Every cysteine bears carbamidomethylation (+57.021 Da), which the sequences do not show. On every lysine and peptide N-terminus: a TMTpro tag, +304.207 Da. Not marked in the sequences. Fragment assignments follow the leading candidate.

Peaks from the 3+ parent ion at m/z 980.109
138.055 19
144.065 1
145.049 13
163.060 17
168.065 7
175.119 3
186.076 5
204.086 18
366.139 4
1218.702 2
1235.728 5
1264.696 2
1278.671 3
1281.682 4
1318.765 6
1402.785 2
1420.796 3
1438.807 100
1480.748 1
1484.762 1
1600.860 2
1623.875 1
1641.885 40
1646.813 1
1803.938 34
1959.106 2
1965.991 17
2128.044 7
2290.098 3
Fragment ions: -
Putative peptide: no confident match
Measured neutral mass: 2937.305 Da

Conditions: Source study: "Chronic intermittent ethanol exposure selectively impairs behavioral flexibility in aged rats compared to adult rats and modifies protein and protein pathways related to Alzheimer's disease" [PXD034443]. The sample originates from Rattus norvegicus. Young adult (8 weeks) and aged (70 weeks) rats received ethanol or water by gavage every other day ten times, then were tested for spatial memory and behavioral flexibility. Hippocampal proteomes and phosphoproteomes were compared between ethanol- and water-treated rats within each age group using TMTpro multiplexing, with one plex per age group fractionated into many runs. Conditions of this sample: material: hippocampus; time: aged (70 weeks old at start); tmt mix: ethanol gavage and water gavage rats; fraction: 1. Digestion enzyme: trypsin. Recorded on Q Exactive HF.